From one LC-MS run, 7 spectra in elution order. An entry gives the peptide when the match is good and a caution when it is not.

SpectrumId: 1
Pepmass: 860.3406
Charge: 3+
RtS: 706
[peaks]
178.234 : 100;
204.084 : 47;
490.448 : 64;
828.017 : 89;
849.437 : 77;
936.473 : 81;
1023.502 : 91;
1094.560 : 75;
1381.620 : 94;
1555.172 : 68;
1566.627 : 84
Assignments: 1023.502 y(11); 936.473 y(10); 849.437 y(9); 1094.560 y(12)
Peptide: HS[+79.9663]DSGSDS[+79.9663]KHDATASSSTTAAATAR
Estimated confidence: 0.10
Other contenders: HS[+79.9663]DSGS[+79.9663]DSKHDATASSSTTAAATAR (0.10); HS[+79.9663]DS[+79.9663]GSDSKHDATASSSTTAAATAR (0.10); HSDSGS[+79.9663]DS[+79.9663]KHDATASSSTTAAATAR (0.05)
Positional isomers that this scan does not fully resolve.

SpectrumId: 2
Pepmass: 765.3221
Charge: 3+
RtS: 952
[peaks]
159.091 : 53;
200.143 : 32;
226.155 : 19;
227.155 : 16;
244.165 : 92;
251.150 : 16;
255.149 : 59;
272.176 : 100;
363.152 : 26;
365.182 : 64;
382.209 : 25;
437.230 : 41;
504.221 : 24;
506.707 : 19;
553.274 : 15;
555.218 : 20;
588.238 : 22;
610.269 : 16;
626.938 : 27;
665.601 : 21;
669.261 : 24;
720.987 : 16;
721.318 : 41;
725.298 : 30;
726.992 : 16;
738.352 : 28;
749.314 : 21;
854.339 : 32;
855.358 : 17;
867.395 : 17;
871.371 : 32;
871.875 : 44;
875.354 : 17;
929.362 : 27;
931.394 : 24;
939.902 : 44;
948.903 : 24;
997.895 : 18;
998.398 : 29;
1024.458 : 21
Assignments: 272.176 a(2); 244.165 y(2); 159.091 imm W; 437.230 b(3); 854.339 y(8); 998.398 y(19)^2 13C; 929.362 y(18)^2; 948.903 y(19)-H3PO4^2; 669.261 y(6); 504.221 b(9)-NH3^2; 665.601 y(19)^3; 1024.458 b(9); 749.314 b(14)^2; 555.218 y(5); 226.155 y(2)-H2O; 997.895 y(19)^2; 251.150 internal LH
Peptide: WLHSGRGDDASEEGQNGSS[+79.9663]PK
Estimated confidence: 0.80
Other contenders: WLHSGRGDDASEEGQNGS[+79.9663]SPK (0.05)
Positional isomers that this scan does not fully resolve.
Protein match: Alpha-adducin (Add1, Q9QYC0)
Residues: 447-467
Organism: Mus musculus

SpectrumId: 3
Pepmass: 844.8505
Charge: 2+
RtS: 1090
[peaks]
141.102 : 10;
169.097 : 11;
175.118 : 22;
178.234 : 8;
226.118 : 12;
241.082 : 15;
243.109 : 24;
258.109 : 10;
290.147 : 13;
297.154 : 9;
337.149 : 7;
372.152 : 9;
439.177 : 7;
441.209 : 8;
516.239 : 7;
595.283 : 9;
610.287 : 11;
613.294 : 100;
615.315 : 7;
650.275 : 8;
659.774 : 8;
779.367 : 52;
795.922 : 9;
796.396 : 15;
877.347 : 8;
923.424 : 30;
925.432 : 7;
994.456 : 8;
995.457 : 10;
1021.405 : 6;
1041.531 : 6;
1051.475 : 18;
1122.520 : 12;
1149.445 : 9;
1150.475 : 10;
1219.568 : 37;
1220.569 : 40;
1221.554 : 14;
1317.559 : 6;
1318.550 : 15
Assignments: 613.294 y(5); 779.367 y(7)-H3PO4; 1220.569 y(13)-H3PO4 13C; 1219.568 y(13)-H3PO4; 923.424 y(9)-H3PO4; 243.109 b(3); 175.118 y(1); 1051.475 y(11)-H3PO4; 290.147 y(2); 226.118 internal PAG; 1122.520 y(12)-H3PO4; 610.287 y(13)-H3PO4^2; 169.097 internal PA; 141.102 internal PA-CO; 258.109 internal QE; 1149.445 y(11); 372.152 b(4); 595.283 y(5)-H2O; 297.154 internal PAGA; 994.456 y(10)-H3PO4; 877.347 y(7); 650.275 y(13)-H2O^2; 441.209 internal PAGAGS; 516.239 y(4); 1317.559 y(13); 1021.405 y(9)
Peptide: GGQEPAGAGSPS[+79.9663]PPEDR
Estimated confidence: 0.99
Modifications: phosphorylation on S12
Error: +1.5 ppm
Cleavages seen: 9 of 16
Protein match: Protocadherin 1 (Pcdh1, F7BJK1)
Residues: 1001-1017
Organism: Mus musculus

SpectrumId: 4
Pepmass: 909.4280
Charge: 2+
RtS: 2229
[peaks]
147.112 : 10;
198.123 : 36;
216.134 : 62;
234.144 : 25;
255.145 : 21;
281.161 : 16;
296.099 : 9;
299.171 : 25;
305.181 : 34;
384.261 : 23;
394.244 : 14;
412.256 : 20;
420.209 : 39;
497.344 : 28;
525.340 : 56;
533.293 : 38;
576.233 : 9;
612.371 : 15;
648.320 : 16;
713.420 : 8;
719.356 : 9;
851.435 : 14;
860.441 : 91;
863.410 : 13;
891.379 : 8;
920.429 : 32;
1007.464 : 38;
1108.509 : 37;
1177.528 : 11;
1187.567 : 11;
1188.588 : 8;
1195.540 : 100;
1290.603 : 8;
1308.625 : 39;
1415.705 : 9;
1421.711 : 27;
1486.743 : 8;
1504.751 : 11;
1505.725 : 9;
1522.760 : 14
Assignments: 1195.540 y(13); 860.441 parent-H3PO4^2; 216.134 y(2)-H2O; 525.340 b(5)-H3PO4; 1308.625 y(14); 420.209 y(4); 1007.464 y(11); 533.293 y(5); 1108.509 y(12); 198.123 b(2)-H3PO4; 305.181 y(3); 920.429 y(10); 1421.711 y(15); 299.171 b(3)-H3PO4; 234.144 y(2); 412.256 b(4)-H3PO4; 648.320 y(6); 612.371 b(6)-H3PO4; 1522.760 y(16); 863.410 y(9); 1504.751 y(16)-H2O; 1177.528 y(13)-H2O; 147.112 y(1); 719.356 y(7); 296.099 b(2); 1505.725 y(16)-NH3; 1415.705 b(15)-H3PO4; 713.420 b(7)-H3PO4; 1486.743 b(16)-H3PO4
Peptide: S[+79.9663]KTLLSTSGGSADIDASK
Estimated confidence: 0.95
Modifications: phosphorylation on S1
Error: -2.3 ppm
Cleavages seen: 15 of 17
Protein match: Volume-regulated anion channel subunit LRRC8B (Lrrc8b, Q5DU41)
Residues: 186-203
Organism: Mus musculus

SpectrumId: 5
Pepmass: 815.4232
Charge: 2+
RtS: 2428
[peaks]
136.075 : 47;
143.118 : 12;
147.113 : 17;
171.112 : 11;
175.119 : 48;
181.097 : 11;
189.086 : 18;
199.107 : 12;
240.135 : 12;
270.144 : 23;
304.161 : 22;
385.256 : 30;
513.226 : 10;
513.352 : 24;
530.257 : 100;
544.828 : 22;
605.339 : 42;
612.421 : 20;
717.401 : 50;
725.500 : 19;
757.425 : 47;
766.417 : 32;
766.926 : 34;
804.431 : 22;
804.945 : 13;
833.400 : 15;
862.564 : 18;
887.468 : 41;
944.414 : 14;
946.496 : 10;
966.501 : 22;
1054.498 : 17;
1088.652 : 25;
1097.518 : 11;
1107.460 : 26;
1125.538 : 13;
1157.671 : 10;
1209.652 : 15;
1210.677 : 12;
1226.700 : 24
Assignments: 175.119 y(1); 385.256 y(3); 1088.652 y(9); 513.352 y(4); 270.144 b(3)-H2O; 544.828 y(9)^2; 612.421 y(5); 725.500 y(6); 862.564 y(7); 189.086 b(2); 1157.671 y(10)-H3PO4
Peptide: TSVSS[+79.9663]PEHLVKPLR
Estimated confidence: 0.65
Other contenders: TSVS[+79.9663]SPEHLVKPLR (0.35)
Positional isomers that this scan does not fully resolve.
Protein match: DENN domain containing 1A (Dennd1a, A2ALU3)
Residues: 82-95
Organism: Mus musculus

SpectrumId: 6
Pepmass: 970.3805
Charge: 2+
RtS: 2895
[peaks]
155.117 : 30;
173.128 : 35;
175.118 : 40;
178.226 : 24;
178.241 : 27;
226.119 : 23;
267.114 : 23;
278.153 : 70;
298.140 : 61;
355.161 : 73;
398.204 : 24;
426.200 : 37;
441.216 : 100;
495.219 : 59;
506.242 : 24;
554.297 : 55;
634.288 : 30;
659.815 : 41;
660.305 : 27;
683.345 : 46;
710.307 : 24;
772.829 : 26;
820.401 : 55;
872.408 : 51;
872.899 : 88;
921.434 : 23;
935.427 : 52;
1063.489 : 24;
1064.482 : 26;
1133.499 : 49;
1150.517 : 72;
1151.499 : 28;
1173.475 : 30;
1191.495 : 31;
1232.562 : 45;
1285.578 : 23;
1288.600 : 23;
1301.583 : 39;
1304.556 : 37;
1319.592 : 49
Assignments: 441.216 y(3); 355.161 b(4)-H3PO4; 1150.517 y(9); 278.153 y(2); 298.140 b(3)-H3PO4; 820.401 y(6); 554.297 y(4); 1133.499 y(9)-NH3; 683.345 y(5); 1232.562 y(10)-NH3; 659.815 y(11)-H3PO4^2; 426.200 b(5)-H3PO4; 772.829 y(13)^2; 1063.489 y(8)
Peptide: S[+79.9663]LDGAS[+79.9663]VSENHEIYMK
Estimated confidence: 0.98
Modifications: phosphorylation on S1 and phosphorylation on S6
Error: -0.4 ppm
Cleavages seen: 8 of 15

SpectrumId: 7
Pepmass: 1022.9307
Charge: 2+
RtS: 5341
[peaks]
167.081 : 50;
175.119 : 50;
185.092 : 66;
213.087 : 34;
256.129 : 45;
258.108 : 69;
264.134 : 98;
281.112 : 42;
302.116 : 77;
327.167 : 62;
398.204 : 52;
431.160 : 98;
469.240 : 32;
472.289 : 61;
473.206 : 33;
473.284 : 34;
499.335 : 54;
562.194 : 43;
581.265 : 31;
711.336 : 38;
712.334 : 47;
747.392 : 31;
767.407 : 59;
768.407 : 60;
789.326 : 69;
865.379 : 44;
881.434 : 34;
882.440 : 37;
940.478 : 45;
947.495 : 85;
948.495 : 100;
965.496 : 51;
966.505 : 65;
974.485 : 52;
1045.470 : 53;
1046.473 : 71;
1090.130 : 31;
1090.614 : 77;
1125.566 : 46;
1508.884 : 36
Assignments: 431.160 b(3); 302.116 b(2); 789.326 b(6); 472.289 y(4); 767.407 y(7)-H3PO4; 1045.470 y(9)-H3PO4; 175.119 y(1); 865.379 y(7); 562.194 b(4)
Peptide: [+42.0106]-MQEMNLLPT[+79.9663]PES[+79.9663]PVTR
Estimated confidence: 0.99
Modifications: acetylation on the N-terminus, phosphorylation on T9 and phosphorylation on S12
Error: +1.0 ppm
Cleavages seen: 7 of 15
Protein match: 26S proteasome regulatory subunit 6A (Psmc3, O88685)
Residues: 1-16
Organism: Mus musculus

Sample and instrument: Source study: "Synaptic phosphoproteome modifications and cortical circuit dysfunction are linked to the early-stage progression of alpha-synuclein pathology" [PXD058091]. organism=Mus musculus. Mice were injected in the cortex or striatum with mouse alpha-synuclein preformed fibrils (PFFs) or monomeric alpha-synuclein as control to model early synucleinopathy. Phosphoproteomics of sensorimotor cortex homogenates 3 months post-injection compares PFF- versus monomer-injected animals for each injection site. Sample details: strain: C57; material: sensorimotor cortex homogenate; treatment: alpha-synuclein preformed fibrils; time: 3 months post-injection; extract: phosphopeptide enrichment (PolyMAC). Protein cleavage by trypsin. MS instrument: Orbitrap Fusion Lumos | fragmentation: HCD.